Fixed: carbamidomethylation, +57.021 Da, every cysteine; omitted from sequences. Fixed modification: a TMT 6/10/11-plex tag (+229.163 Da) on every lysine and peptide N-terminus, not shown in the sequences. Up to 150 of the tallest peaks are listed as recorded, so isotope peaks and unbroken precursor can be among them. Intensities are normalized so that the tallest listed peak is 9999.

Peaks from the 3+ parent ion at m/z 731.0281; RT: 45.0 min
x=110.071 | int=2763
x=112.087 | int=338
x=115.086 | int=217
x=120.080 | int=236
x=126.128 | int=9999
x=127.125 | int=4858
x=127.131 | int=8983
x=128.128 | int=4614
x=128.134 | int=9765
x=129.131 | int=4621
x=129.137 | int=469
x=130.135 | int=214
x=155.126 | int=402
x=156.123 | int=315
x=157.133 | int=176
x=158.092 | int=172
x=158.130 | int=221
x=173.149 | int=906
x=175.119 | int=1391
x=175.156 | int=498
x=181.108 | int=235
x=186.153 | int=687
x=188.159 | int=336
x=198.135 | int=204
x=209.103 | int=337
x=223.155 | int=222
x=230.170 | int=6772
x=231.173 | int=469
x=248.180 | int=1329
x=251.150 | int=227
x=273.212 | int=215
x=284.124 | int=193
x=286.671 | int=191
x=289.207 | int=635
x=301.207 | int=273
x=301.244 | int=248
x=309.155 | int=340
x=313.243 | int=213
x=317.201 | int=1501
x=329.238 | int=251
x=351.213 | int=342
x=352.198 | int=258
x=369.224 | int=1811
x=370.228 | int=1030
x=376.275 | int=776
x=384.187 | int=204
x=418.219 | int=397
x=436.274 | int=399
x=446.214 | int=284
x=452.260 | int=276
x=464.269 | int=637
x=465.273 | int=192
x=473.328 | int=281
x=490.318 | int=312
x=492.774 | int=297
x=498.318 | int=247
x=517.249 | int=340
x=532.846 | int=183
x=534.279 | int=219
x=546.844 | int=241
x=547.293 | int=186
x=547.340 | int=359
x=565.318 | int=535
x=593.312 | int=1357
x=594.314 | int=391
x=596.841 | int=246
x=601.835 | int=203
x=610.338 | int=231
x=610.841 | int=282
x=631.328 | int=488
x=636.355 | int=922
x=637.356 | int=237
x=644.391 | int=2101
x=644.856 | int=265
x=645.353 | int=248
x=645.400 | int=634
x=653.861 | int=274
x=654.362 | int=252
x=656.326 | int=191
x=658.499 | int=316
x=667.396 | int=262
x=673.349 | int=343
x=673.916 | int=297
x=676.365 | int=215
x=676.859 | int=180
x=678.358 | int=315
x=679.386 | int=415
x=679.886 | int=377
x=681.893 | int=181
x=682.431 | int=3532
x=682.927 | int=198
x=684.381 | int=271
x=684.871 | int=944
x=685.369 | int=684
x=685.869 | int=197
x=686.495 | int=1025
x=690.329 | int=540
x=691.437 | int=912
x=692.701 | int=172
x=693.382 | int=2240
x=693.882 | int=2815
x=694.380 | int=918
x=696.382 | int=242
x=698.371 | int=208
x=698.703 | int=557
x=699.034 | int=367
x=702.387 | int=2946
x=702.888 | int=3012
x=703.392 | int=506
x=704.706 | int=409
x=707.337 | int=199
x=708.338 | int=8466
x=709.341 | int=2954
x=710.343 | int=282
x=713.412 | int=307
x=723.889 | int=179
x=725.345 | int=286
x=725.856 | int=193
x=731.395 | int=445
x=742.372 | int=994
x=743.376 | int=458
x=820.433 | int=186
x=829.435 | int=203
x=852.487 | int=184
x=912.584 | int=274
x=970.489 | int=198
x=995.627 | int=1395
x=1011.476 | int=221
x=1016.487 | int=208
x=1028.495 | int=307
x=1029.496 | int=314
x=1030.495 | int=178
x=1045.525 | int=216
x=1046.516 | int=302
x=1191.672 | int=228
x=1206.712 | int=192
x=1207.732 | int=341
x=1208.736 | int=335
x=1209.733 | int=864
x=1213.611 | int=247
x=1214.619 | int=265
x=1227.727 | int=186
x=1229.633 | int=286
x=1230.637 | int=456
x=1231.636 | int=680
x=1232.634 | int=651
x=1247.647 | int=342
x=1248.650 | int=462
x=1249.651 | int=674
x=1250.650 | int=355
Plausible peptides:
* SFEDPPNHARS[Phospho]PGNK	99%
Modified residues: phosphorylation on S11; Precursor mass error: -0.0 ppm; Explained intensity: 64%; Backbone bonds with an ion: 9 of 14; Organism: Homo sapiens
Ions assigned: 376.275: y(1), 490.318: y(2), 547.340: y(3), 644.391: y(4), 742.372: y(11)^2, 317.201: b(1), 464.269: b(2), 593.312: b(3), 708.338: b(4), 1016.487: b(7), 713.412: y(5)-H3PO4, 644.856: y(10)-H3PO4^2, 693.382: y(11)-H3PO4^2, 690.329: b(4)-H2O, 289.207: a(1), 436.274: a(2), 565.318: a(3), 698.371: precursor-H3PO4^3, 725.345: precursor-NH3^3, 309.155: internal PPN, 446.214: internal PPNH, 517.249: internal PPNHA, 673.349: internal PPNHAR, 110.071: H immonium, 112.087: R-NH3 immonium, 120.080: F immonium, 230.170: whole tag, 126.128: reporter ion, 127.125: reporter ion, 127.131: reporter ion, 128.128: reporter ion, 128.134: reporter ion, 129.131: reporter ion, 129.137: reporter ion, 130.135: reporter ion, 231.173: whole tag+i, 465.273: b(2)+i, 594.314: b(3)+i, 645.353: y(10)-H3PO4^2+i, 645.400: y(4)+i, 693.882: y(11)-H3PO4^2+i, 694.380: y(11)-H3PO4^2+2i, 709.341: b(4)+i, 710.343: b(4)+2i

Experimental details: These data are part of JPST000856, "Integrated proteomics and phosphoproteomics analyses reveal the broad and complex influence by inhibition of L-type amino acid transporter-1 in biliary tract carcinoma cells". The sample material stems from Homo sapiens. Recorded for this sample: strain: HuCCT1; material: biliary tract cancer cells; extract: IMAC phosphopeptide enrichment. Protease used: trypsin. The measurements were made on Q Exactive.